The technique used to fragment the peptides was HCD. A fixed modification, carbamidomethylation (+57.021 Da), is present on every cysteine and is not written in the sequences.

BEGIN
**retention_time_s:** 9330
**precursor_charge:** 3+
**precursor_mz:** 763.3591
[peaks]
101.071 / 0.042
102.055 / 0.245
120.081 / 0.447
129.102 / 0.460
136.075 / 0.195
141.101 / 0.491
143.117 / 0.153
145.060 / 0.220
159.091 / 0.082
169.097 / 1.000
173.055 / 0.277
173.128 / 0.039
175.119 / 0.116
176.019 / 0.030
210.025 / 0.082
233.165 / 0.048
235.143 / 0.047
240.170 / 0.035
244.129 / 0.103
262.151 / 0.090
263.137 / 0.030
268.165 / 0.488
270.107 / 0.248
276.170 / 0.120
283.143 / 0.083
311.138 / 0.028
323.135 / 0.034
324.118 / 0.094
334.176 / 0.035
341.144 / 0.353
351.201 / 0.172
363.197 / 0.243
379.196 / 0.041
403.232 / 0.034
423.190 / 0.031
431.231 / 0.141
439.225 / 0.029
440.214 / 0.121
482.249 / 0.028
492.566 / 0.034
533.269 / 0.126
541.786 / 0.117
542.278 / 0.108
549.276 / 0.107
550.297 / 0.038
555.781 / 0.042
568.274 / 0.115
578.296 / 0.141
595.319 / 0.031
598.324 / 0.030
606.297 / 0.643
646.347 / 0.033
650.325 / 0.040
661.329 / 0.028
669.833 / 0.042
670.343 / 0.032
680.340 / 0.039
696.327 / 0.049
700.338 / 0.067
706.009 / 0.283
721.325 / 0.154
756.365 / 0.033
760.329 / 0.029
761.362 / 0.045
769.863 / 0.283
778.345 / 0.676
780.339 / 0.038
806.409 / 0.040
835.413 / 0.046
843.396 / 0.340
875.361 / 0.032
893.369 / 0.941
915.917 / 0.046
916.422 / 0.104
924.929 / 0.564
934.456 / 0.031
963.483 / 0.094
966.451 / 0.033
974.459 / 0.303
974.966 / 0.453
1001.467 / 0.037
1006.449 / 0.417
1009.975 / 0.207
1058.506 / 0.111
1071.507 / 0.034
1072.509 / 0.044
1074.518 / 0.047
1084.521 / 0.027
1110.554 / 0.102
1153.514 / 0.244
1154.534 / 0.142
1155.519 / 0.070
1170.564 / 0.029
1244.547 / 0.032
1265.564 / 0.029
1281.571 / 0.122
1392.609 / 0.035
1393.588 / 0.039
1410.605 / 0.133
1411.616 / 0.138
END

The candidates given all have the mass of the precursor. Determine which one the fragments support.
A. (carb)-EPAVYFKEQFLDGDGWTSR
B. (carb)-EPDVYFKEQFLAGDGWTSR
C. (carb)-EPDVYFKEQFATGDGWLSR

Choice A ((carb)-EPAVYFKEQFLDGDGWTSR).

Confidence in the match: 99%
Fragment matches: Q immonium 101.07 | E immonium 102.06 | F immonium 120.08 | Y immonium 136.08 | int PA-CO 141.10 | a(1) 145.06 | W immonium 159.09 | int PA 169.10 | b(1) 173.06 | y(1) 175.12 | int VY-CO 235.14 | y(2) 262.15 | int VY 263.14 | int PAV 268.17 | b(2) 270.11 | int FK 276.17 | int YF-CO 283.14 | int YF 311.14 | b(3)-H2O 323.14 | int AVY 334.18 | b(3) 341.14 | y(3) 363.20 | b(4) 440.21 | int FKEQ 533.27 | y(4) 549.28 | b(9)++ 568.27 | int PAVYF 578.30 | y(5) 606.30 | y(18)+++ 706.01 | y(6) 721.33 | y(7)-H2O 760.33 | y(13)++ 769.86 | y(7) 778.35 | y(14)++ 843.40 | y(8)-H2O 875.36 | y(8) 893.37 | y(15)-H2O++ 915.92 | y(15)-NH3++ 916.42 | y(15)++ 924.93 | y(16)++ 974.46 | y(16)++ isotope 974.97 | y(17)-NH3++ 1001.47 | y(9) 1006.45 | y(17)++ 1009.98 | y(18)++ 1058.51 | y(10) 1153.51 | b(10)-NH3 1265.56 | y(11) 1281.57 | y(12)-H2O 1392.61 | y(12)-NH3 1393.59 | y(12) 1410.61 | y(12) isotope 1411.62